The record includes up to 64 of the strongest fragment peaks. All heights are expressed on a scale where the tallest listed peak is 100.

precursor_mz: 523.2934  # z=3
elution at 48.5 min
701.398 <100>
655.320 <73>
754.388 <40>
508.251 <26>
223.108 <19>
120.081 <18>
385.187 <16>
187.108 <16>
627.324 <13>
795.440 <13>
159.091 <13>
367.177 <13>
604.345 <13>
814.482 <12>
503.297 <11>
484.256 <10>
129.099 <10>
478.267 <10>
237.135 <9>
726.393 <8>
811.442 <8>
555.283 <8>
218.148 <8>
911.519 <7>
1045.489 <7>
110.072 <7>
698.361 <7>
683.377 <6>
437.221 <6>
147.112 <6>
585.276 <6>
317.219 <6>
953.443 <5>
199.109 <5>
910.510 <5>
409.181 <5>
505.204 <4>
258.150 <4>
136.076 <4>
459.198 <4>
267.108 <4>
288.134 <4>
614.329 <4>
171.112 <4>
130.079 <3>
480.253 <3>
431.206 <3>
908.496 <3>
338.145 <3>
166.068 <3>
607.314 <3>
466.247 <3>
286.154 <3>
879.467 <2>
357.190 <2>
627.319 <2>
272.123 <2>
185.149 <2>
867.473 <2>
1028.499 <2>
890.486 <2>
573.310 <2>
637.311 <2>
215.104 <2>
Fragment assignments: 701.398 [y6] | 655.320 [b6] | 754.388 [b7] | 508.251 [b5] | 120.081 [imm F] | 385.187 [int(PTW)] | 627.324 [a6] | 159.091 [imm W] | 367.177 [int(PTW-H2O)] | 604.345 [y5] | 814.482 [y7] | 503.297 [y4] | 484.256 [int(PTWV)] | 237.135 [b2] | 726.393 [y13-NH3^2+] | 218.148 [y2] | 110.072 [imm H] | 147.112 [y1] | 317.219 [y3] | 199.109 [int(PT)] | 409.181 [int(HEAA)] | 267.108 [int(HE)] | 288.134 [int(TW)] | 171.112 [int(VA)] | 480.253 [a5] | 338.145 [int(HEA)] | 286.154 [int(WV)] | 357.190 [int(WVA)] | 272.123 [int(EAA)] | 867.473 [b8] | 637.311 [b6-H2O]
Sequence: VHEAAFVLPTWVAK 99%
Modifications: none
Elemental formula: C76H114N18O18
Monoisotopic mass: 1566.8558 Da
Error: +1.6 ppm
Matched intensity: 70%
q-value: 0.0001
Measured neutral mass: 1566.858 Da

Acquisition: Proteolysis was carried out with trypsin.